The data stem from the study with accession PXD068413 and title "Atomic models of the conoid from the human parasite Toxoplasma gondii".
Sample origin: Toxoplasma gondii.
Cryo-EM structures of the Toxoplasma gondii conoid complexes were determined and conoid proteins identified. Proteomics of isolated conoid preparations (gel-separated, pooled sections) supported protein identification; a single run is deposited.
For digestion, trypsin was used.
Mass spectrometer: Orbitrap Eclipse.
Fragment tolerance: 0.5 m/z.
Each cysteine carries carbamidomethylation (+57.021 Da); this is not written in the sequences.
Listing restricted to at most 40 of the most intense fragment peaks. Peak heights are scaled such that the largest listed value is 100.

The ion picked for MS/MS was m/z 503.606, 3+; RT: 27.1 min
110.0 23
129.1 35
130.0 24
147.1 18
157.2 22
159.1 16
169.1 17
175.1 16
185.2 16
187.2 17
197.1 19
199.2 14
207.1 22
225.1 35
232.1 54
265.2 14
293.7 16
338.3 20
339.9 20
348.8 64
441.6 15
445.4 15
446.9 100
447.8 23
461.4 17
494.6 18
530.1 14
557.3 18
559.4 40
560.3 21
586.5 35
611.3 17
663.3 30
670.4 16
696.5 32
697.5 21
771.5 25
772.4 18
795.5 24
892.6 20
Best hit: SHILCPSKPVGWK (confident, 99%)
PTMs: only the fixed ones; Monoisotopic mass: 1507.7970 Da; Bonds covered: 7 of 12; Protein: Phytanoyl-CoA dioxygenase (PhyH) superfamily protein (TGME49_313970, S8EXT4); Protein positions: 786-798; Taxon: Toxoplasma gondii; Precursor neutral mass: 1507.796 Da; Residues the ladder does not order: S1-H2, P6-S7, P9-W12
Fragment annotation:
m/z 147.1: y1 +K
m/z 586.5: y5
m/z 530.1: y9(2+)
m/z 225.1: b2 +SH
m/z 338.3: b3 +I
m/z 611.3: b5 +LC
m/z 795.5: b7 +PS
m/z 207.1: b2-H2O
m/z 197.1: a2
m/z 110.0: imm. H
m/z 159.1: imm. W